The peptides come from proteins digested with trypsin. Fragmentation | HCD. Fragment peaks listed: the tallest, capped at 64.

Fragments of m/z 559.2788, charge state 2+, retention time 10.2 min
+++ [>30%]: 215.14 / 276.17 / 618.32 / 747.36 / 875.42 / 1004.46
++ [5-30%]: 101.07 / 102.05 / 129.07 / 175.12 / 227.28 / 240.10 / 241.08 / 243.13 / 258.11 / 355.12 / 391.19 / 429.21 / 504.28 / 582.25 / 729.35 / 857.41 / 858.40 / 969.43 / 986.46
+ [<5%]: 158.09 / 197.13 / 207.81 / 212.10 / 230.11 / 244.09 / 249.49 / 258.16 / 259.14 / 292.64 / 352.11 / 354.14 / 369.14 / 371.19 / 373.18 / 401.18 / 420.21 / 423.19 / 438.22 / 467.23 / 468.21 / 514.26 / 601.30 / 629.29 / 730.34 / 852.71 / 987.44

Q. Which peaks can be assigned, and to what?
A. 175.12 -> y1; 276.17 -> y2; 391.19 -> y3; 504.28 -> y4; 618.32 -> y5; 747.36 -> y6; 875.42 -> y7; 438.22 -> y7²⁺; 1004.46 -> y8; 243.13 -> b2; 371.19 -> b3; 158.09 -> y1-NH3; 258.16 -> y2-H2O; 259.14 -> y2-NH3; 373.18 -> y3-H2O; 601.30 -> y5-NH3; 729.35 -> y6-H2O; 730.34 -> y6-NH3; 857.41 -> y7-H2O; 858.40 -> y7-NH3; 429.21 -> y7-H2O²⁺; 986.46 -> y8-H2O; 987.44 -> y8-NH3; 215.14 -> a2; 230.11 -> int. EQ-CO; 240.10 -> int. EQ-H2O; 244.09 -> int. EN; 258.11 -> int. EQ; 101.07 -> imm. Q; 102.05 -> imm. E

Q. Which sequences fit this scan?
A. IEQENIDTR 99%

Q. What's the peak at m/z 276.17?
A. Identity of m/z 276.17: y2 - the last 2 residues (TR), charge 1+.